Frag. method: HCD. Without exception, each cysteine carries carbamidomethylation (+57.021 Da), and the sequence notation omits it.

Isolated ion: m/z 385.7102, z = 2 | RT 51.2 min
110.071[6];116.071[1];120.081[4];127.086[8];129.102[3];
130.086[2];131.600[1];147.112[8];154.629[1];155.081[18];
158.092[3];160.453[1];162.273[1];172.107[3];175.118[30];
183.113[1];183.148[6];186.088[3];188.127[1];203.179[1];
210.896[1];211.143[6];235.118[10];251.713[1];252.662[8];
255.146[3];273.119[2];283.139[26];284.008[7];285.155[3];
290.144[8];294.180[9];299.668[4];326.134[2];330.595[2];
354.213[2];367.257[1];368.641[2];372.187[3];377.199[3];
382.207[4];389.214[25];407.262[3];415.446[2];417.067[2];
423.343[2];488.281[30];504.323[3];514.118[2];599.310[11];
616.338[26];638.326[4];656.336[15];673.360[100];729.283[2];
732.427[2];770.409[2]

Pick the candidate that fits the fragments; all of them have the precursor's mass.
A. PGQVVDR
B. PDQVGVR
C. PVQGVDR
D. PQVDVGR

Candidate A: PGQVVDR. Ion types: b and y; matched: 9 for A, 2 for B, 5 for C and 2 for D.

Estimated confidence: 99%
Assignments: 175.118 y1, 290.144 y2, 389.214 y3, 488.281 y4, 616.338 y5, 673.360 y6, 155.081 b2, 283.139 b3, 382.207 b4, 158.092 y1-NH3, 273.119 y2-NH3, 372.187 y3-NH3, 599.310 y5-NH3, 299.668 y5-H2O^2+, 656.336 y6-NH3, 127.086 a2, 255.146 a3, 354.213 a4, 377.199 precursor-NH3^2+, 770.409 precursor, 186.088 GQ internal, 285.155 GQV internal